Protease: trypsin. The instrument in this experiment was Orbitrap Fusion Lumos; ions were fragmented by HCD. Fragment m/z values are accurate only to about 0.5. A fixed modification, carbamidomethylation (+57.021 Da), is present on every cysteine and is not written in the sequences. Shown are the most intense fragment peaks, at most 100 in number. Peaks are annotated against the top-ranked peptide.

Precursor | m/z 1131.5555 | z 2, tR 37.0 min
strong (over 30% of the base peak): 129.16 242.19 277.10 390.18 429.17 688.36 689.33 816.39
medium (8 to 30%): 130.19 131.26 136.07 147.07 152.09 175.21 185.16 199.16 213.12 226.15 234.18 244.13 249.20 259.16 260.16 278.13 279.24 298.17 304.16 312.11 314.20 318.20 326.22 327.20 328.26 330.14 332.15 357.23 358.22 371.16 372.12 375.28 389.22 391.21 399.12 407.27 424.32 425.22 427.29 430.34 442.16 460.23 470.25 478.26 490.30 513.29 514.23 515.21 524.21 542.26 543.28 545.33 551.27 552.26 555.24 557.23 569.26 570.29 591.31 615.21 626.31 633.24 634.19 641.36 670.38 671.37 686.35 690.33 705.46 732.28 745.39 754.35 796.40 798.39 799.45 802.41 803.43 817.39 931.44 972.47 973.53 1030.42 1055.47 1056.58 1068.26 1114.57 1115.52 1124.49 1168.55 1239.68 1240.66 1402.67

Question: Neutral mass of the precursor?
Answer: The value is 2261.096 Da, the product of (m/z − 1.00728) and 2.

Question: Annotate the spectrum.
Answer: 147.07 is y1 +K; 260.16 is y2 +L; 375.28 is y3 +D; 591.31 is y5 +TD; 688.36 is y6 +P; 816.39 is y7 +K; 972.47 is y9 +GV; 277.10 is b2 +M[Oxidation]E; 390.18 is b3 +L; 633.24 is b5 +KD; 796.40 is b6 +Y; 1030.42 is b8 +YA; 129.16 is y1-H2O; 242.19 is y2-H2O; 357.23 is y3-H2O; 670.38 is y6-H2O; 798.39 is y7-H2O; 259.16 is b2-H2O; 372.12 is b3-H2O; 615.21 is b5-H2O; 931.44 is a7; 490.30 is y4 or a4; 136.07 is imm. Y; 391.21 is b3 13C; 634.19 is b5 13C; 671.37 is y6-H2O 13C; 689.33 is y6 13C; 817.39 is y7 13C; 973.53 is y9 13C

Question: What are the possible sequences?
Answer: M[Oxidation]ELKDYYAIM[Oxidation]GVKPTDDLK
ID confidence: 99%
Also possible: -